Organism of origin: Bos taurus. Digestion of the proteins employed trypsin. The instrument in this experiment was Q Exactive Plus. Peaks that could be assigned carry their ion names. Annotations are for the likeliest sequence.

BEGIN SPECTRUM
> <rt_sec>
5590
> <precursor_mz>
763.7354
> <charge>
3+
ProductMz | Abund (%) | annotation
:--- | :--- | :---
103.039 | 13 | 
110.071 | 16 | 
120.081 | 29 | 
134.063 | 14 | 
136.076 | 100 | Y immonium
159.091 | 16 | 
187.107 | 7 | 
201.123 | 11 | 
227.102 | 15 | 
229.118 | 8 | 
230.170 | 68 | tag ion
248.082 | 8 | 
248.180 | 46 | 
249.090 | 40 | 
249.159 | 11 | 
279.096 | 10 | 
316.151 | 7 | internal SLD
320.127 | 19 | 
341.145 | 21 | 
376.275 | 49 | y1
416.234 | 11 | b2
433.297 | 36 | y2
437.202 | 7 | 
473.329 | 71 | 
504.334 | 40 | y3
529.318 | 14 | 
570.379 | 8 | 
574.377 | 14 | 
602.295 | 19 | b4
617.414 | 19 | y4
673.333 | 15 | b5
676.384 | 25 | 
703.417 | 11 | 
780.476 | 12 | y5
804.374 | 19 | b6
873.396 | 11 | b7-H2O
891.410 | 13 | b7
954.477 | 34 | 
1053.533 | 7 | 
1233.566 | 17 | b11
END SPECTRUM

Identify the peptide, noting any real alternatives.
1) [TMT6plex]-GEADAMSLDGGYLYIAGK[TMT6plex] (secure, 99%)

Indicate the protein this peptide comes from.
Serotransferrin (TF, Q29443), residues 406 to 423.

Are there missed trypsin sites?
Count: 0.